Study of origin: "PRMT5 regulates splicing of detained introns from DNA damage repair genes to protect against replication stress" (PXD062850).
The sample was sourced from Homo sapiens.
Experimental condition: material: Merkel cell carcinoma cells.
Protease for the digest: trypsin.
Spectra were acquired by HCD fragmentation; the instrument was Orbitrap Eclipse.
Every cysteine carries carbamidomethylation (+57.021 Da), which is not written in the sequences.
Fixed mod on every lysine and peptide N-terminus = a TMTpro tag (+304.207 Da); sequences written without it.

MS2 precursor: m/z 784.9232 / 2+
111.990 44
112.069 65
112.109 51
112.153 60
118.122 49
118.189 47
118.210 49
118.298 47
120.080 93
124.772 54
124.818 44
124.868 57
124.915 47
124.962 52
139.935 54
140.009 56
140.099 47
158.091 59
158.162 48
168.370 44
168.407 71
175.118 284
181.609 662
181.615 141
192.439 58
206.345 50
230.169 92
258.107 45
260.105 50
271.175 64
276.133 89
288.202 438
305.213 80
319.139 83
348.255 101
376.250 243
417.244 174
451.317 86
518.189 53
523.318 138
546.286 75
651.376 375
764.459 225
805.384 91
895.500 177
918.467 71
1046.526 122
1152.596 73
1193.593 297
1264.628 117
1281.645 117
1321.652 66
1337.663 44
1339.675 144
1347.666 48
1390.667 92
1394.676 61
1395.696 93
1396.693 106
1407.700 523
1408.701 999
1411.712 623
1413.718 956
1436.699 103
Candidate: AFQIMQEELR
Estimated confidence: near certain
Close rivals: none
Monoisotopic mass: 1567.8353 Da | Error: -2.2 ppm | Cleavages seen: 9 of 9 | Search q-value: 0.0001 | Taxon: Homo sapiens | Neutral mass: 1567.832 Da | Order taken from the database: none
Assigned peaks:
111.990 44 n/a
112.069 65 n/a
112.109 51 n/a
112.153 60 n/a
118.122 49 n/a
118.189 47 n/a
118.210 49 n/a
118.298 47 n/a
120.080 93 immonium F
124.772 54 n/a
124.818 44 n/a
124.868 57 n/a
124.915 47 n/a
124.962 52 n/a
139.935 54 n/a
140.009 56 n/a
140.099 47 n/a
158.091 59 y1-NH3
158.162 48 n/a
168.370 44 n/a
168.407 71 n/a
175.118 284 y1
181.609 662 n/a
181.615 141 n/a
192.439 58 n/a
206.345 50 n/a
230.169 92 n/a
258.107 45 n/a
260.105 50 n/a
271.175 64 y2-NH3
276.133 89 n/a
288.202 438 y2
305.213 80 whole tag
319.139 83 n/a
348.255 101 a1
376.250 243 b1
417.244 174 y3
451.317 86 n/a
518.189 53 int(MQEE)
523.318 138 b2
546.286 75 y4
651.376 375 b3
764.459 225 b4
805.384 91 y6
895.500 177 b5
918.467 71 y7
1046.526 122 y8
1152.596 73 b7
1193.593 297 y9
1264.628 117 n/a
1281.645 117 b8
1321.652 66 n/a
1337.663 44 n/a
1339.675 144 n/a
1347.666 48 n/a
1390.667 92 n/a
1394.676 61 n/a
1395.696 93 n/a
1396.693 106 n/a
1407.700 523 n/a
1408.701 999 n/a
1411.712 623 n/a
1413.718 956 n/a
1436.699 103 n/a